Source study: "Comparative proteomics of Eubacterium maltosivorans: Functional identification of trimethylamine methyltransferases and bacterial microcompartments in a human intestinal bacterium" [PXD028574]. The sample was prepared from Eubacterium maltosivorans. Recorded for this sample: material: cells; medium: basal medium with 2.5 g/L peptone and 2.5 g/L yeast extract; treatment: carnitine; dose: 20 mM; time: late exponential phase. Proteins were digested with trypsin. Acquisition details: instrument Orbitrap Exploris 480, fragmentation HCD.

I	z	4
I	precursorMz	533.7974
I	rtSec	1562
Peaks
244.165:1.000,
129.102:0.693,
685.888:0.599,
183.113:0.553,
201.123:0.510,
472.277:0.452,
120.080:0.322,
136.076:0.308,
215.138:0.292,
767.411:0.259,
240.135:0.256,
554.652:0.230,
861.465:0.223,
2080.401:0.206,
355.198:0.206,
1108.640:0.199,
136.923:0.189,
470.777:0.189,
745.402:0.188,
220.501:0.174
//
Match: EVLEKYPNGKIEFIVEPK
Est. probability: 90%
Mass error: +1.9 ppm | Bond coverage: 6 of 17 | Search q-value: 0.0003 | Protein's organism: Eubacterium maltosivorans | Residues whose order the peaks leave open: E1-E4, P7-I11, E12-I14, V15-E16, P17-K18
Peaks accounted for: 120.08 [imm. F], 129.10 [y1-H2O], 136.08 [imm. Y], 201.12 [a2], 244.17 [y2], 355.20 [y3-H2O], 472.28 [y4], 554.65 [y14³⁺], 685.89 [y12²⁺], 767.41 [y13²⁺], 861.47 [y7]